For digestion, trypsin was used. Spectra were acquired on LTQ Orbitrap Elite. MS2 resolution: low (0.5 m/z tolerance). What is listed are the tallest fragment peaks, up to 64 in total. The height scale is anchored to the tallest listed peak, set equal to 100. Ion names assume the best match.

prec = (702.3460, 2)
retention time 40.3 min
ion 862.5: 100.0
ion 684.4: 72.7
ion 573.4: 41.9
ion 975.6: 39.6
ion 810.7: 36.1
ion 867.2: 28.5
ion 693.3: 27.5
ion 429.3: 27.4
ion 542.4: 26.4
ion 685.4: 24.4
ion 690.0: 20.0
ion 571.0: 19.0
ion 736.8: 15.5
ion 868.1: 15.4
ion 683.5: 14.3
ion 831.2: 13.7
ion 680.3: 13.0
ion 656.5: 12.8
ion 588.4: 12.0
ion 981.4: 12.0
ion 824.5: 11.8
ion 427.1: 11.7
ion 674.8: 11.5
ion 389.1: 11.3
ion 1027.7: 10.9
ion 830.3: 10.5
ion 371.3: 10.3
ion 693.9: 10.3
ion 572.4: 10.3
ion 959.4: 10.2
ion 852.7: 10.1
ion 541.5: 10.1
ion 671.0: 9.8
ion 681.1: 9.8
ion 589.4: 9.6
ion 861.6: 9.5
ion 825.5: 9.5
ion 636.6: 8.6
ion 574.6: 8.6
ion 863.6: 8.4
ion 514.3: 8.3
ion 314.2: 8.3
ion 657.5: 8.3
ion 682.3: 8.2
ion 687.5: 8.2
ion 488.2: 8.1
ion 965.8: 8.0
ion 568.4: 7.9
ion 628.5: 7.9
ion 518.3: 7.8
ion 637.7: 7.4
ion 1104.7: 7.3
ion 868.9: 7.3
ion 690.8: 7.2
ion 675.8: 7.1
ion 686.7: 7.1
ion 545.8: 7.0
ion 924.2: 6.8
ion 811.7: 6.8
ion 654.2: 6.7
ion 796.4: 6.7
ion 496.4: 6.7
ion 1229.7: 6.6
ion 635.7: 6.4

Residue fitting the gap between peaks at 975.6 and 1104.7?
Gap of 129.1 observed, consistent with residue mass 129.0 for glutamate (E).

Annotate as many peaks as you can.
518.3 (y4) | 862.5 (y7 +C[Carbamidomethyl]PS) | 975.6 (y8 +L) | 1104.7 (y9 +E) | 429.3 (b4) | 542.4 (b5 +L) | 1229.7 (b11) | 371.3 (y3-H2O) | 684.4 (b6-H2O) | 514.3 (a5) | 588.4 (y5-NH3 or y10 2+) | 863.6 (y7 isotope)

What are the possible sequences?
DLAELC[Carbamidomethyl]PSETLR
Match probability: 99%

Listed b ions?
b4, b5 and b11.

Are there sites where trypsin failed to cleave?
No site was missed.